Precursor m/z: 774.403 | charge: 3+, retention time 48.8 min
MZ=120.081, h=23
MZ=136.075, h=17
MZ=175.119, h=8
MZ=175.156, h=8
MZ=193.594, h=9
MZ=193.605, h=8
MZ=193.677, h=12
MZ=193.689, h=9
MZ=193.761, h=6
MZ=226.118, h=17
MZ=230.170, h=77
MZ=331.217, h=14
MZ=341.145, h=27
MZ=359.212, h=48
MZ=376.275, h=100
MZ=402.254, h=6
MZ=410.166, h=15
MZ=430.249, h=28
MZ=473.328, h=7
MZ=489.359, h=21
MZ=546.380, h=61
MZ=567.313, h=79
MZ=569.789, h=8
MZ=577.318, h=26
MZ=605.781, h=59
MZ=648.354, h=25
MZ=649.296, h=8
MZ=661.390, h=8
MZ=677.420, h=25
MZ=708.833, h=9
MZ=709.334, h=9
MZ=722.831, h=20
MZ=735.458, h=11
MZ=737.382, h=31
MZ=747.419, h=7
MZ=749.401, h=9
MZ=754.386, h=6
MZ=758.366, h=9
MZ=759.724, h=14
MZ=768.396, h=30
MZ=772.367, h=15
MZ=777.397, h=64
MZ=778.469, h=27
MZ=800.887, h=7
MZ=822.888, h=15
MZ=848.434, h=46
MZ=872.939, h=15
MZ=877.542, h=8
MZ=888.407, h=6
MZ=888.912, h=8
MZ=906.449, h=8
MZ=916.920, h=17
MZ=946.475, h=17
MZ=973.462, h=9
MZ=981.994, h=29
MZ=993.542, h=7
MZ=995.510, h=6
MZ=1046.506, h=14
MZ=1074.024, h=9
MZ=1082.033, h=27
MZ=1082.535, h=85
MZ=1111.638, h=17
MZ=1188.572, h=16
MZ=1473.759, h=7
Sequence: (tmt)-EAFAEAPQDSFVTMGIK(tmt) with a sodium ion in place of a proton (+21.982 Da); the site is not settled [90%]
Taxon: Oceanidesulfovibrio marinus
Fragment ions:
  120.081 imm F
  226.118 int(PQ)
  230.170 cleaved tag
  331.217 a1+
  359.212 b1+
  376.275 y1+
  402.254 a2+
  430.249 b2+
  489.359 y2+
  546.380 y3+
  577.318 b3+
  648.354 b4+
  677.420 y4+
  737.382 y11++
  749.401 a5+
  768.396 prec-H2O+++
  777.397 b5+
  778.469 y5+
  848.434 b6+
  872.939 y14++
  877.542 y6+
  946.475 y15++
  981.994 y16++
  1111.638 y8+
  1473.759 y11+

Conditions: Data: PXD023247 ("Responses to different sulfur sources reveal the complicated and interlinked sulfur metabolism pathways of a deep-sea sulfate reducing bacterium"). Organism: Oceanidesulfovibrio marinus. Sample conditions: run type: fraction series; strain: CS1; material: cells. Proteins were cut into peptides with trypsin. Acquired on Q Exactive Plus with HCD.